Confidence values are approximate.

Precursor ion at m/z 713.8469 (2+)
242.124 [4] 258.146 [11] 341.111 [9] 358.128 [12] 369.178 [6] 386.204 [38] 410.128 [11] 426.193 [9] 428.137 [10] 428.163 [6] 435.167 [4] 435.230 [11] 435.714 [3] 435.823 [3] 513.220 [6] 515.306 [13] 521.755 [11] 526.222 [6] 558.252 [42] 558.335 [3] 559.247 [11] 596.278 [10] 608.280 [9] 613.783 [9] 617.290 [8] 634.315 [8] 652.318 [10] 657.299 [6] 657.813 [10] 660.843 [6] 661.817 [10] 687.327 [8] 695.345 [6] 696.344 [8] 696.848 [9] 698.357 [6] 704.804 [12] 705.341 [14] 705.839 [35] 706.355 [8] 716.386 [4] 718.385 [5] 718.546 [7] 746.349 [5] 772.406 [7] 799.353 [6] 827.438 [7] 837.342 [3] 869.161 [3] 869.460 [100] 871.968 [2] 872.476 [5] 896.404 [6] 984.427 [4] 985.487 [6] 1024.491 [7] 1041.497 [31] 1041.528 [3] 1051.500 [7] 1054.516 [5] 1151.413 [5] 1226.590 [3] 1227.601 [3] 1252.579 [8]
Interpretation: LSGQGDPGSNPNKR [very strong]
Mass error: -11.8 ppm; Matched intensity: 46%; Bonds covered: 7 of 13; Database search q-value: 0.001; From protein: Heterogeneous nuclear ribonucleoprotein L (HNRNPL, P14866); Protein's organism: Homo sapiens; Neutral mass: 1425.679 Da; Order not fixed by the main ion series: L1-S2, G5-D6, G8-S9, N10-K13
Labelled peaks:
m/z 258.146: b3
m/z 369.178: b4-17
m/z 386.204: b4
m/z 426.193: b5-17
m/z 435.230: y8^2
m/z 558.252: b6
m/z 698.357: y6-17
m/z 705.341: p-17^2
m/z 772.406: y7
m/z 799.353: b9
m/z 869.460: y8
m/z 1024.491: y10-17
m/z 1041.497: y10
m/z 1226.590: y12
m/z 1227.601: y12 isotope
m/z 1252.579: b13

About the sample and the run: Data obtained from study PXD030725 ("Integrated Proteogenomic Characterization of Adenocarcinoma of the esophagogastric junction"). Taxon: Homo sapiens. Experimental condition: material: esophagogastric junction tissue. Proteolysis: trypsin. Instrument used: autoflex.